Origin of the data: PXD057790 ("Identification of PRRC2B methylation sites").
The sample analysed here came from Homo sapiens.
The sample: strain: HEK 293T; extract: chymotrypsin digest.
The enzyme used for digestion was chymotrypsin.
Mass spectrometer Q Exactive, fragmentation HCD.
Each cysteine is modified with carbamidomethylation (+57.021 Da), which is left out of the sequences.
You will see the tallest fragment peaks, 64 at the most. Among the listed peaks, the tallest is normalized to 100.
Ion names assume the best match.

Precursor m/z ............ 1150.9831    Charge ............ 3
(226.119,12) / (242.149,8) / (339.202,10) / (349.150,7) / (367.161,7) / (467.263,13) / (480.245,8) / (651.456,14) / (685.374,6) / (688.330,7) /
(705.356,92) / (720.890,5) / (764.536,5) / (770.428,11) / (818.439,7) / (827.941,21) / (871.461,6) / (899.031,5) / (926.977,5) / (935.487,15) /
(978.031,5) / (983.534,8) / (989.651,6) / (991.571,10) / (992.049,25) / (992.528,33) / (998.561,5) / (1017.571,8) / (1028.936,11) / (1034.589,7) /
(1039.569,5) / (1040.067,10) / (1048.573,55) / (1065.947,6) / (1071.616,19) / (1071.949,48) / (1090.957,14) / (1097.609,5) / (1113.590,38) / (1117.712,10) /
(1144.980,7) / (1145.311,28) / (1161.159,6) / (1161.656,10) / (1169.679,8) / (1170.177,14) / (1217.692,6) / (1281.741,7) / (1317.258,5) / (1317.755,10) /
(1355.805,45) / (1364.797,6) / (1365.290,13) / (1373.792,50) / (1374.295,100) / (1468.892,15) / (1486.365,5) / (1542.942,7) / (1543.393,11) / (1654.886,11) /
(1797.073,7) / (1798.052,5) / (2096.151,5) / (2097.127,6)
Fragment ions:
mz,ion
367.161,y3 +QGY
480.245,y4 +L
705.356,y6 +PQ
818.439,y7 +I
1017.571,y9 +KA
1355.805,y12 +PKI
1468.892,y13 +L
1797.073,y16 +SQI
899.031,y16++
1169.679,y21++
998.561,b8
1113.590,b9 +D
685.374,b11++ +QK
720.890,b12++ +A
770.428,b13++ +V
1654.886,b14 +D
827.941,b14++
871.461,b15++ +S
935.487,b16++ +Q
2096.151,b18 +IL
1048.573,b18++
1161.159,b20++ +PK
1217.692,b21++ +I
1281.741,b22++ +K
1317.258,b23++ +A
1373.792,b24++ +I
1486.365,b26++ +PQ
349.150,y3-H2O
688.330,y6-NH3
926.977,b16-NH3++
1039.569,b18-H2O++
1040.067,b18-NH3++
1364.797,b24-H2O++
1365.290,b24-NH3++
1144.980,parent-H2O+++
1145.311,parent-NH3+++
226.119,int. PQ
242.149,int. QI
339.202,int. IPQ
467.263,int. PQLQ
651.456,int. PKIKAI
1161.656,b20++ iso1
1170.177,y21++ iso1
1317.755,b23++ iso1
1374.295,b24++ iso1
Shortlist:
- EITEQRKIDQKAVDSQILPKIKAIPQLQGY: very strong
Elemental formula: C154H260N42O47
Mass error: +0.8 ppm
From protein: Large ribosomal subunit protein eL6 (RPL6, Q02878)
Organism: Homo sapiens
Precursor neutral mass: 3449.927 Da
Order taken from the database: E1-I8, Q10-K11, P19-K20, P25-Q26, Q28-Y30